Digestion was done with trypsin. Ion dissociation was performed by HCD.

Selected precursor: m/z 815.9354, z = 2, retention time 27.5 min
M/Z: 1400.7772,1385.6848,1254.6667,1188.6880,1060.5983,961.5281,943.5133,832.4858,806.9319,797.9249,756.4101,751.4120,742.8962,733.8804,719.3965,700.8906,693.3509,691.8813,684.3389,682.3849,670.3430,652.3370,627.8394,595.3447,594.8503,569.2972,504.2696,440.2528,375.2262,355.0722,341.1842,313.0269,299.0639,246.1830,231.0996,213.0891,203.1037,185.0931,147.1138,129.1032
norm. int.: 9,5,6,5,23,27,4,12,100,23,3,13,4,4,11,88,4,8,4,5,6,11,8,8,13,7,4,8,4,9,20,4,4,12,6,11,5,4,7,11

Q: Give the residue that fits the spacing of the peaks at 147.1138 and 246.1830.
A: For a gap of 99.0692, the match is valine (V), with residue mass 99.0684.

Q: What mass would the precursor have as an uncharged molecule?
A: The neutral mass is 1629.856 Da, from (m/z − 1.00728) × 2.

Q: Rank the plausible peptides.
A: ETPDKVELSKEEVK
Estimated probability: 99%

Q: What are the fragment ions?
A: {"129.1032": "y1-H2O", "147.1138": "y1", "203.1037": "a2", "213.0891": "b2-H2O", "231.0996": "b2", "246.1830": "y2", "341.1842": "internal PDK", "375.2262": "y3", "440.2528": "internal PDKV", "504.2696": "y4", "569.2972": "internal PDKVE", "594.8503": "y10^2", "652.3370": "b6-H2O", "670.3430": "b6", "682.3849": "internal PDKVEL", "684.3389": "b12-H2O^2", "691.8813": "y12-H2O^2", "693.3509": "b12^2", "700.8906": "y12^2", "719.3965": "y6", "733.8804": "b13-H2O^2", "742.8962": "y13-NH3^2", "751.4120": "y13^2", "806.9319": "prec-H2O^2", "832.4858": "y7", "943.5133": "y8-H2O", "961.5281": "y8", "1060.5983": "y9", "1188.6880": "y10", "1385.6848": "b12", "1400.7772": "y12"}

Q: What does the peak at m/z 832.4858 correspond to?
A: Ion: y7. m/z: 832.4858. Corresponds to the last 7 residues (LSKEEVK), charge 1+.